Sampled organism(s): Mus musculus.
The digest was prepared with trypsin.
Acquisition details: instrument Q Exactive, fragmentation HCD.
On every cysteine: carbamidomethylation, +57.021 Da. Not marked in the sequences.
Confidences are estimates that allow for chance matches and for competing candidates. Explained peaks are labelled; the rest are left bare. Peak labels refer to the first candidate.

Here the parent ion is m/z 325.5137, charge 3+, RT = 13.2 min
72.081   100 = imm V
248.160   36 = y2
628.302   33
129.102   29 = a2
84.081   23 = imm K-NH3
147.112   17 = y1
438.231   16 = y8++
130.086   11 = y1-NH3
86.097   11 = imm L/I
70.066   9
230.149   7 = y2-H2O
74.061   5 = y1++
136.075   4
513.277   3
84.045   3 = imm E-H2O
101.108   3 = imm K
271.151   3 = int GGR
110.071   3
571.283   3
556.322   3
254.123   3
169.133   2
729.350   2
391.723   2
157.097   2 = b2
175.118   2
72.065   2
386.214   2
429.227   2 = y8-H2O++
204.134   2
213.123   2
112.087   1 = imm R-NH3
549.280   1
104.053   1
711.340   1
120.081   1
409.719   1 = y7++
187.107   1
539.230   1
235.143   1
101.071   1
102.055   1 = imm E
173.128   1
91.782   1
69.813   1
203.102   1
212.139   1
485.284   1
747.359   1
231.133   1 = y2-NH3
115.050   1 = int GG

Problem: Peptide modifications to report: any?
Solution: Nope.

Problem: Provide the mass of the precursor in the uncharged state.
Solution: Mass (neutral) 973.519 Da, computed as (m/z − 1.00728) × 3.

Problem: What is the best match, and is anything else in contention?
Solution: VGGRLEDTK (highly likely)

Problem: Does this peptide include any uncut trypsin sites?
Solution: Yes; the enzyme missed 1, after R4.

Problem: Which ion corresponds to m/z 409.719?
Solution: m/z 409.719: y7++, the last 7 residues (GRLEDTK), charge 2+.

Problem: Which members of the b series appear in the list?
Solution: b2.